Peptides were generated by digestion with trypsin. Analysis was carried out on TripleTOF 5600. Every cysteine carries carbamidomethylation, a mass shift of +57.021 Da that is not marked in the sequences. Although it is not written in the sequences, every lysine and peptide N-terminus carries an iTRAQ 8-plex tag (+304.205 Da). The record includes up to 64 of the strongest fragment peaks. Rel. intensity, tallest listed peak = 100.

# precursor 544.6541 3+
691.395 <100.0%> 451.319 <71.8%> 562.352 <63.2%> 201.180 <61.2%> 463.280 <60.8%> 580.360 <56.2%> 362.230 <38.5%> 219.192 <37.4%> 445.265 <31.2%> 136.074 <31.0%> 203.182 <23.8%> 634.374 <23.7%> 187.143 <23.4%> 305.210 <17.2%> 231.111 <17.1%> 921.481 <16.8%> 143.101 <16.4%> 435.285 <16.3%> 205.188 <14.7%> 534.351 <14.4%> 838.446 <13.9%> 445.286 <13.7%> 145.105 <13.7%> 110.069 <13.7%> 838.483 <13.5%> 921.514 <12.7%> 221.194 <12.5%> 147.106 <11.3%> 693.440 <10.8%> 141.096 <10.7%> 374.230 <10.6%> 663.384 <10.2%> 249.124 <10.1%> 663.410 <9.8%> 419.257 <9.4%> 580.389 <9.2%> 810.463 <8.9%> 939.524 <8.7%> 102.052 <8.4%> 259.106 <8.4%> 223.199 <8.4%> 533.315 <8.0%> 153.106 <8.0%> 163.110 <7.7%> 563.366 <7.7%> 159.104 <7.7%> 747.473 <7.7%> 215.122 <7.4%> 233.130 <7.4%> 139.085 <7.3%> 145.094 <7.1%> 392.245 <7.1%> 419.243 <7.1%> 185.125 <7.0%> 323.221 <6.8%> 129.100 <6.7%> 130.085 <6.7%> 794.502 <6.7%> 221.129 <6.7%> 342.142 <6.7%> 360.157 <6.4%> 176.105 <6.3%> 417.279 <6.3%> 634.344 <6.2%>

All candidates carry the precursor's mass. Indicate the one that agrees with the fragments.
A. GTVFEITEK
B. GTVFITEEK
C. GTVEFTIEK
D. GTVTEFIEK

Answer: C (GTVEFTIEK). Looking at matched b and y ions, we get 7 for A, 6 for B, 10 for C and 8 for D.

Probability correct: 99%
Ion assignments: 691.395 is b4, 451.319 is y1, 562.352 is b3, 463.280 is b2, 580.360 is y2, 362.230 is b1, 445.265 is b2-H2O, 231.111 is internal-FT-H2O, 435.285 is a2, 534.351 is a3, 838.446 is b5, 921.514 is b6-H2O, 693.440 is y3, 249.124 is internal-FT, 810.463 is a5, 939.524 is b6, 794.502 is y4, 221.129 is internal-FT-CO